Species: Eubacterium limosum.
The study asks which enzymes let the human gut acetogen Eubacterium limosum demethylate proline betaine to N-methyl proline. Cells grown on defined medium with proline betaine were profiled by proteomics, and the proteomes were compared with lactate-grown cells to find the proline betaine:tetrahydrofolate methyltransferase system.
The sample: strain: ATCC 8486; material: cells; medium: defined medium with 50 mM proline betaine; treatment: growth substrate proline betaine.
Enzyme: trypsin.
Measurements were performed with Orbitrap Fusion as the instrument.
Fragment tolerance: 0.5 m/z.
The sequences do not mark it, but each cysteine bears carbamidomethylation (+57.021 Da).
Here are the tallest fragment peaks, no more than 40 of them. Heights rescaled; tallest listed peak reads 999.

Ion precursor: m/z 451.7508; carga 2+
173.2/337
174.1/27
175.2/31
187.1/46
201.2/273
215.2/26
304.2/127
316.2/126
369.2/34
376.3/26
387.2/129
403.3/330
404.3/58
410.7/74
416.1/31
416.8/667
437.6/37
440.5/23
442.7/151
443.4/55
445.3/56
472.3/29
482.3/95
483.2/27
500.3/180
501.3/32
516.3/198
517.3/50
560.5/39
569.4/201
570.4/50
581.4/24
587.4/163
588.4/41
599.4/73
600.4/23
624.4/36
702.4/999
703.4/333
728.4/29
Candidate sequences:
  SLDALVER [99%]
Modifications: none | Chemical formula: C38H67N11O14 | Error: +0.2 ppm | Explained intensity: 77% | Bond coverage: 6 of 7 | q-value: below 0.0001 | Precursor neutral mass: 901.487 Da | Order not fixed by the main ion series: S1-L2
Fragment matches:
* 173.2 = a(2)
* 175.2 = y(1)
* 201.2 = b(2)
* 304.2 = y(2)
* 316.2 = b(3)
* 369.2 = b(4)-18
* 387.2 = b(4)
* 403.3 = y(3)
* 404.3 = y(3)+i
* 442.7 = parent-18(2+)
* 482.3 = b(5)-18
* 483.2 = b(5)-18+i
* 500.3 = b(5)
* 501.3 = b(5)+i
* 516.3 = y(4)
* 517.3 = y(4)+i
* 569.4 = y(5)-18
* 581.4 = b(6)-18
* 587.4 = y(5)
* 588.4 = y(5)+i
* 599.4 = b(6)
* 600.4 = b(6)+i
* 702.4 = y(6)
* 703.4 = y(6)+i
* 728.4 = b(7)